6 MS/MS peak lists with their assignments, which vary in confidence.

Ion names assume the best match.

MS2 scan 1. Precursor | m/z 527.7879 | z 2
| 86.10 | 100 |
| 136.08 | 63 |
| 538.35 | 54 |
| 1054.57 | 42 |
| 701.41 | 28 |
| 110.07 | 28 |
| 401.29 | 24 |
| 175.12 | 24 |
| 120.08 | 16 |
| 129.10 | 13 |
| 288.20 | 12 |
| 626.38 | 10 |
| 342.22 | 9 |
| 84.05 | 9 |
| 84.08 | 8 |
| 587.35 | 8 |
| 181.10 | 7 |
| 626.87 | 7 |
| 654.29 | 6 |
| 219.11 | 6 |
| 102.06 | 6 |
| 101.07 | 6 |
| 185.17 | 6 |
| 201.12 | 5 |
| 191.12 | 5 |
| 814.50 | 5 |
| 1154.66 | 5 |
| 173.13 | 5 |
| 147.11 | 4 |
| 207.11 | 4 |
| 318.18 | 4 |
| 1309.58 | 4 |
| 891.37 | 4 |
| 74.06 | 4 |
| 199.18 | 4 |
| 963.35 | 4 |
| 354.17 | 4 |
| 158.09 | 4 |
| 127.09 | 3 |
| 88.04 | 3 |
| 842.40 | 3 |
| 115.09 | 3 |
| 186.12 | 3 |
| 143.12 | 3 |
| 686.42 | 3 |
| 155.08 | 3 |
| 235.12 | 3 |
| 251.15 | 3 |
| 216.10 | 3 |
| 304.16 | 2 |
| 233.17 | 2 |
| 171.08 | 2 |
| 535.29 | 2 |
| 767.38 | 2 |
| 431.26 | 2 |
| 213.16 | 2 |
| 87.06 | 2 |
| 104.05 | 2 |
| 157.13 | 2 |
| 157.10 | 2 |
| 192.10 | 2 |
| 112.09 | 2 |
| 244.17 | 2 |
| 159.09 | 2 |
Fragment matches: 175.12 [y1 +R], 288.20 [y2 +I], 401.29 [y3 +L], 538.35 [y4 +H], 701.41 [y5 +Y], 814.50 [y6 +L], 354.17 [b3 +(pyro)-QEL], 654.29 [b5 +YH], 767.38 [b6 +L], 158.09 [y1-NH3], 84.05 [a1], 1054.57 [p], 251.15 [int HL], 86.10 [imm. L/I], 101.07 [imm. Q], 102.06 [imm. E], 110.07 [imm. H], 112.09 [imm. R-NH3], 136.08 [imm. Y]
Peptide: (pyro)-QELYHLIR (99%)

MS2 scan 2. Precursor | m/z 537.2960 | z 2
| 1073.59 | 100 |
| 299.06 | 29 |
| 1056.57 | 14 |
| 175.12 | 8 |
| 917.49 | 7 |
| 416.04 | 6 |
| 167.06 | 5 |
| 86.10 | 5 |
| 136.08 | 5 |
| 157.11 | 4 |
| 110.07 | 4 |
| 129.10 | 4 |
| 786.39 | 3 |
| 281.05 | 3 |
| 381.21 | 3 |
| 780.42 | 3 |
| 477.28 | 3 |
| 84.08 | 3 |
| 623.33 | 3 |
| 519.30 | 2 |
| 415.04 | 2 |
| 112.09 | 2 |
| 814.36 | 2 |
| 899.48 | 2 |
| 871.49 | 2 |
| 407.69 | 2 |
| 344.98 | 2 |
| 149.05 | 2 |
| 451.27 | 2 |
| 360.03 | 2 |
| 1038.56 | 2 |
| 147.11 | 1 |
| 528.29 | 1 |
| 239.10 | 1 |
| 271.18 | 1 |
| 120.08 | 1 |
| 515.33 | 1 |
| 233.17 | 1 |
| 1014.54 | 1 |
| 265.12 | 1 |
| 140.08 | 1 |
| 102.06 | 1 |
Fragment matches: 175.12 [y1 +R], 451.27 [y3 +YL], 780.42 [y6 +SIE], 917.49 [y7 +H], 623.33 [b5], 786.39 [b6 +Y], 899.48 [b7 +L], 157.11 [y1-H2O], 271.18 [y2-NH3], 871.49 [a7], 528.29 [p-H2O 2+], 1073.59 [p], 86.10 [imm. L/I], 102.06 [imm. E], 110.07 [imm. H], 112.09 [imm. R-NH3], 136.08 [imm. Y]
Peptide: RHSIEYLR (99%)

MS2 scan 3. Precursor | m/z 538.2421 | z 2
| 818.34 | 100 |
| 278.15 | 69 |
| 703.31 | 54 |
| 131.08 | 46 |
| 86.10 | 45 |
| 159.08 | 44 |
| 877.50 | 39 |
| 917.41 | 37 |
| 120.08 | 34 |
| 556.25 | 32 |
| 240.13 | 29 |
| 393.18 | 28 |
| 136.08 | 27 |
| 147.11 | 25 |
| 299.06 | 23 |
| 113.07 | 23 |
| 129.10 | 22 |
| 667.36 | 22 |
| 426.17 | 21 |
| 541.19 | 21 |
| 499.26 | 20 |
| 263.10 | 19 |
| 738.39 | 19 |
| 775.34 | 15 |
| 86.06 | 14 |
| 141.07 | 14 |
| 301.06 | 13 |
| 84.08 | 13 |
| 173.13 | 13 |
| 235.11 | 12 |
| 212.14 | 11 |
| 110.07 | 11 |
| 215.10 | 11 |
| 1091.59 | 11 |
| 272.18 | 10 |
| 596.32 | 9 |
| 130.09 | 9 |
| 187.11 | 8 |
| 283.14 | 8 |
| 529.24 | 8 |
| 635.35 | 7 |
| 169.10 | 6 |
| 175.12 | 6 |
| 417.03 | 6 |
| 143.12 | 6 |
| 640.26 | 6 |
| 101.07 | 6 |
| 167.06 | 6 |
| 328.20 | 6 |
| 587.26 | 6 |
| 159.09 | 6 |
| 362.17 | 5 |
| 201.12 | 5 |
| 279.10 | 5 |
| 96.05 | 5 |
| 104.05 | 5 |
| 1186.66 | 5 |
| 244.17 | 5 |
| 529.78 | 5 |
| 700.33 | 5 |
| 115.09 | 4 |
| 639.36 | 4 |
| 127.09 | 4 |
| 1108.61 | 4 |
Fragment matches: 147.11 [y1 +K], 278.15 [y2 +M], 393.18 [y3 +D], 556.25 [y4 +Y], 703.31 [y5 +F], 818.34 [y6 +D], 917.41 [y7 +V], 159.08 [b2 +GT], 129.10 [y1-H2O], 130.09 [y1-NH3], 141.07 [b2-H2O], 240.13 [b3-H2O], 131.08 [a2], 529.24 [p-H2O 2+], 173.13 [int TV-CO], 187.11 [int VD-CO], 201.12 [int TV], 215.10 [int VD], 235.11 [int DF-CO], 263.10 [int DF], 279.10 [int YD], 362.17 [int VDF], 426.17 [int DFY], 541.19 [int DFYD], 84.08 [imm. K-NH3], 104.05 [imm. M], 120.08 [imm. F], 136.08 [imm. Y]
Peptide: GTVDFYDMK (99%)

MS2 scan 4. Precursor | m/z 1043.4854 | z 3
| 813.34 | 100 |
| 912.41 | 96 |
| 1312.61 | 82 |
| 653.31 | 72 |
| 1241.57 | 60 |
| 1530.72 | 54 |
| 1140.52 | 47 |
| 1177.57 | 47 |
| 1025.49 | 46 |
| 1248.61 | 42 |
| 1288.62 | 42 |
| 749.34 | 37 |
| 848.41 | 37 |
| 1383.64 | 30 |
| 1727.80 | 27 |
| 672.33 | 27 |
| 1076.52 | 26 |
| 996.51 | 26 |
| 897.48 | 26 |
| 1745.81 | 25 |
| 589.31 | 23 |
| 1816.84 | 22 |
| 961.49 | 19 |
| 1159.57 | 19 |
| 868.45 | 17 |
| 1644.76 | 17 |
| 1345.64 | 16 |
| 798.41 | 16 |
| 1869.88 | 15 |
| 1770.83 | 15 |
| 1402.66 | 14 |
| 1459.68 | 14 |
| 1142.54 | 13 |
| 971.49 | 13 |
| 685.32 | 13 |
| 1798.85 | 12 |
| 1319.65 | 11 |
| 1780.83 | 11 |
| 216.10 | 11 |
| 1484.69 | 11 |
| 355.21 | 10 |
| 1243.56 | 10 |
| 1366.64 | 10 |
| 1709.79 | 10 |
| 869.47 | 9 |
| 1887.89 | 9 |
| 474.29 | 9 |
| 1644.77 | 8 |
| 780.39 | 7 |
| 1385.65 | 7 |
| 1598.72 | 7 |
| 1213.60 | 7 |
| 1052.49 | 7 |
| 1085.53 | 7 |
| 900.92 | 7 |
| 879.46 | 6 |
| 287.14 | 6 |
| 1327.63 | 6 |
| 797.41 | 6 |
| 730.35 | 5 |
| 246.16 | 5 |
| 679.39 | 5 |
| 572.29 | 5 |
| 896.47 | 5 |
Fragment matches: 246.16 [y2 +AR], 653.31 [y5 +PM(ox)Y], 813.34 [y6 +C(cam)], 912.41 [y7 +V], 1025.49 [y8 +I], 1140.52 [y9 +D], 1241.57 [y10 +T], 1312.61 [y11 +A], 1383.64 [y12 +A], 1484.69 [y13 +T], 1598.72 [y14 +N], 672.33 [b6], 868.45 [b8 +PV], 996.51 [b9 +Q], 1159.57 [b10 +Y], 1288.62 [b11 +E], 1345.64 [b12 +G], 1402.66 [b13 +G], 1459.68 [b14 +G], 730.35 [b14 2+], 1530.72 [b15 +A], 1644.76 [b16 +N], 1745.81 [b17 +T], 1816.84 [b18 +A], 1887.89 [b19 +A], 1052.49 [b21 2+ +TD], 589.31 [y5-CH4SO], 749.34 [y6-CH4SO], 848.41 [y7-CH4SO], 961.49 [y8-CH4SO], 1076.52 [y9-CH4SO], 1177.57 [y10-CH4SO], 1248.61 [y11-CH4SO], 1142.54 [b10-NH3], 1327.63 [b12-H2O], 1727.80 [b17-H2O], 1798.85 [b18-H2O], 1869.88 [b19-H2O], 216.10 [int NT], 287.14 [int ANT], 355.21 [int PTR], 679.39 [int PTRPVQ]
Peptide: TTDPTRPVQYEGGGANTAATDIVC(cam)PM(ox)YAR (98%)

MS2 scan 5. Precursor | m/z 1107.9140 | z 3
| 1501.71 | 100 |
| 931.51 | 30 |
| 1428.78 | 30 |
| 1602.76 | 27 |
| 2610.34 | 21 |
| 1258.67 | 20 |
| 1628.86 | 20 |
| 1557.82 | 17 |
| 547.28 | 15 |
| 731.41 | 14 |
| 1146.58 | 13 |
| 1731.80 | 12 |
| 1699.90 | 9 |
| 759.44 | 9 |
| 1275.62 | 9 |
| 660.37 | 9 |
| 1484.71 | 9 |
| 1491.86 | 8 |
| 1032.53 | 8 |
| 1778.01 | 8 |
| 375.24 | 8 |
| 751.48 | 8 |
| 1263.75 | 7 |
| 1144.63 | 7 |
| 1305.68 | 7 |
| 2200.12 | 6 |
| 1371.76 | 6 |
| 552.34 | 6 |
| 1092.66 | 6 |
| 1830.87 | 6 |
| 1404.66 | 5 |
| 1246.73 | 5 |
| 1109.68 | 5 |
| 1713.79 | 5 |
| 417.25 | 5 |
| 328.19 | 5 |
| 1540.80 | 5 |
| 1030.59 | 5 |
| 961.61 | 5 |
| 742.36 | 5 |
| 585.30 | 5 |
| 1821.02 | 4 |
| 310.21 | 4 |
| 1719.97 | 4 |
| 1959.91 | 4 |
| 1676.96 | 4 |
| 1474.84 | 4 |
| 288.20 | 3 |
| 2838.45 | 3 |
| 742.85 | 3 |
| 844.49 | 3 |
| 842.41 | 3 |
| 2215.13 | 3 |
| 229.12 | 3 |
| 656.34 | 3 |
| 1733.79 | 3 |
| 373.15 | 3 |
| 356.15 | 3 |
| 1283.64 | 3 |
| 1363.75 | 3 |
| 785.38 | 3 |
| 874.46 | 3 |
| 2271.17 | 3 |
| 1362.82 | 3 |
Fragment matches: 2200.12 [y20], 2271.17 [y21 +A], 2610.34 [y24 +PEL], 1305.68 [y24 2+], 2838.45 [y26 +LD], 1540.80 [y28 2+ +IE], 1258.67 [b13-H2O]
Peptide: IGAIELDPELAPGEYRPLTEEEIASVGLPSR (55%) / other (45%)

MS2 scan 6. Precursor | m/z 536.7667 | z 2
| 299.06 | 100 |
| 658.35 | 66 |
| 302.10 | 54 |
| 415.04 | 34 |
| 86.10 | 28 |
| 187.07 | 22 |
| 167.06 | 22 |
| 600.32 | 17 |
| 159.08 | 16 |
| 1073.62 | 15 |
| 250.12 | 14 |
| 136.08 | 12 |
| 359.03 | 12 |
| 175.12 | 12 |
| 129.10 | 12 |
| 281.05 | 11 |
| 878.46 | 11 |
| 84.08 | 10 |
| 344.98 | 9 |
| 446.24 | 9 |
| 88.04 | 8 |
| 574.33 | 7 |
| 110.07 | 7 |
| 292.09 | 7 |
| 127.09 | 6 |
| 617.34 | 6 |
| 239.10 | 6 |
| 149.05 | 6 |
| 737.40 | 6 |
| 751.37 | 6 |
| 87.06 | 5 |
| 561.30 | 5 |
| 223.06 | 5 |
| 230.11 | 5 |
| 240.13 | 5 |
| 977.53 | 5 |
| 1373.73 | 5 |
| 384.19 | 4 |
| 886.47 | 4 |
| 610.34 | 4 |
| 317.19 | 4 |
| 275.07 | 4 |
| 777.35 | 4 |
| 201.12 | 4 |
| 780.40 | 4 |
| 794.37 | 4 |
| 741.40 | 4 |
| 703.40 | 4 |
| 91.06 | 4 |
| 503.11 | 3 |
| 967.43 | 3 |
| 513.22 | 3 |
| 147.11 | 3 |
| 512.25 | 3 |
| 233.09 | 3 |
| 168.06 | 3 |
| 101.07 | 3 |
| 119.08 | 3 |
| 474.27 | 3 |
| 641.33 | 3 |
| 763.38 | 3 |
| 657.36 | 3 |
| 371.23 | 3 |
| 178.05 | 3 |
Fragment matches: 147.11 [y1 +K], 474.27 [y4 +AQQ], 561.30 [y5 +S], 658.35 [y6 +P], 886.47 [y8 +DL], 187.07 [b2 +DA], 302.10 [b3 +D], 129.10 [y1-H2O], 641.33 [y6-NH3], 88.04 [a1], 159.08 [a2], 384.19 [int PSAQ], 512.25 [int PSAQQ], 84.08 [imm. K-NH3], 86.10 [imm. L/I], 101.07 [imm. Q]
Peptide: DADLPSAQQK (99%)

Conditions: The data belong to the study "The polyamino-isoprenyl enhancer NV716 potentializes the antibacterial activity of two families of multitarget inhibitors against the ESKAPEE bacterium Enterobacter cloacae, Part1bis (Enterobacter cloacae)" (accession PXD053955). Source species: Enterobacter cloacae. Digestion: trypsin. Instrument | Q Exactive Plus. Fragment m/z values are singly charged equivalents where a charge could be assigned, and as recorded otherwise.